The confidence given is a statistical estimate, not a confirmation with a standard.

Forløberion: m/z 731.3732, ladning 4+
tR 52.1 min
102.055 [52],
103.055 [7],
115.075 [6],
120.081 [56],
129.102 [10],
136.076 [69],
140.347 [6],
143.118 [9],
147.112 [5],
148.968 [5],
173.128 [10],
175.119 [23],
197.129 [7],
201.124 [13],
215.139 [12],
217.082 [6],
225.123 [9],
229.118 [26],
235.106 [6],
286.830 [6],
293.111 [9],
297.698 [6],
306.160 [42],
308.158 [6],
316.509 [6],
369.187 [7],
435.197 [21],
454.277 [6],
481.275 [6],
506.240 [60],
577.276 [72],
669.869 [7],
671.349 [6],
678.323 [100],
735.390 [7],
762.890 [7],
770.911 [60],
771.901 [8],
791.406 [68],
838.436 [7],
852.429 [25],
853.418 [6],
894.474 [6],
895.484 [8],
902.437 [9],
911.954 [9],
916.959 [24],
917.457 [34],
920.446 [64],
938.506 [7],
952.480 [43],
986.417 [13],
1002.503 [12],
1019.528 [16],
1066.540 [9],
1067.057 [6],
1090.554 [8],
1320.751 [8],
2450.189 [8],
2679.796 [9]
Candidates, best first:
1) ISPRTPASKIASEMAYEAVELTAAEMR [almost certain]
Modifications: none | Precursor error: +0.3 ppm | Intensity explained: 78% | Backbone bonds with an ion: 16 of 26 | Protein: A-kinase anchor protein 4 (AKAP4, Q5JQC9) | Protein's organism: Homo sapiens | Measured neutral mass: 2921.464 Da
Ion assignments: 678.323: y6 | 577.276: y5 | 136.076: immonium Y | 791.406: y7 | 920.446: y8 | 506.240: y4 | 770.911: b15²⁺ | 102.055: immonium E | 952.480: b18²⁺ | 306.160: y2 | 917.457: b17²⁺ isotope | 229.118: VE internal | 852.429: b16²⁺ | 916.959: b17²⁺ | 175.119: y1 | 435.197: y3 | 1019.528: y9 | 201.124: b2 | 215.139: LT internal | 1002.503: y9-NH3 | 173.128: a2 | 1066.540: b20²⁺ | 902.437: y8-H2O | 293.111: YE internal | 1090.554: y10 | 735.390: b14²⁺ | 197.129: LT-H2O internal | 669.869: b13²⁺ | 454.277: b4 | 217.082: SE internal | 235.106: AY internal

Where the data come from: Species: Homo sapiens. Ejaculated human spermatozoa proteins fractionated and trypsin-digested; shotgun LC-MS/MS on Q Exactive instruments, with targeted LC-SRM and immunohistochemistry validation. The sample: material: ejaculated spermatozoa. The proteins had been digested by trypsin. Method used for fragmentation: HCD.